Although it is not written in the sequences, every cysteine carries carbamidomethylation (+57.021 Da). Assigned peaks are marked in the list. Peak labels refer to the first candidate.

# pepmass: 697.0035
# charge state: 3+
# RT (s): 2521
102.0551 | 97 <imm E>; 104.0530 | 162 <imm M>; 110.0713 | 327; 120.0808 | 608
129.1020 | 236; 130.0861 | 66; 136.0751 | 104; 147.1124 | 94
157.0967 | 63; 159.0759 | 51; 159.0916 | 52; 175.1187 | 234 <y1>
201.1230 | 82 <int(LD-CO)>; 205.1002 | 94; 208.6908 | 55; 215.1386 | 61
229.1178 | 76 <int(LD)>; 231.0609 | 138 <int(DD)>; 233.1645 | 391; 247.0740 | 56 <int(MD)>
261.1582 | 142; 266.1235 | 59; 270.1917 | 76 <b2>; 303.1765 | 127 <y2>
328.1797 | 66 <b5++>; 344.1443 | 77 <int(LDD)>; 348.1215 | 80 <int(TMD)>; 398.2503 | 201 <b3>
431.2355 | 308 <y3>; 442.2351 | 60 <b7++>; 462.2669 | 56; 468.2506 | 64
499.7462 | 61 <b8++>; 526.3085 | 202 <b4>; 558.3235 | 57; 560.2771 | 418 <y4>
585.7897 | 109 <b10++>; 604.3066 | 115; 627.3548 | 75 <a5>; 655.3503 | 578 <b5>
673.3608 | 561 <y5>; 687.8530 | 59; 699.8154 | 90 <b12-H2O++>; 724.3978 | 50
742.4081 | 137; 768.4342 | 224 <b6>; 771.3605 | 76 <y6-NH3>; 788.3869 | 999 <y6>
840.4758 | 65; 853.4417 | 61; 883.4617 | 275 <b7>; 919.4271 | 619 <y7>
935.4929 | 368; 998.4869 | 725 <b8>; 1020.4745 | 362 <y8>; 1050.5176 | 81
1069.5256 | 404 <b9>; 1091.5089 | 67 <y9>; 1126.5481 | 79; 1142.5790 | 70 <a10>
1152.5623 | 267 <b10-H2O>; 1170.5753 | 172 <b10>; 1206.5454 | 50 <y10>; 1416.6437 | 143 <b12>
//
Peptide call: RLQQELDDATMDLEQQR, near certain
Formula: C84H141N27O33S; Error: -0.9 ppm; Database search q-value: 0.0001; Observed mass: 2087.989 Da; Residues whose order the peaks leave open: R1-L2

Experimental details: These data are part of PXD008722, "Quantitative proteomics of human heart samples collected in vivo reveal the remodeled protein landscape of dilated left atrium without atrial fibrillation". Sampled organism(s): Homo sapiens. Recorded for this sample: material: right atrium biopsy; clinical group: mitral valve regurgitation; fraction: 4. Enzyme: trypsin. MS instrument: Q Exactive | fragmentation: HCD.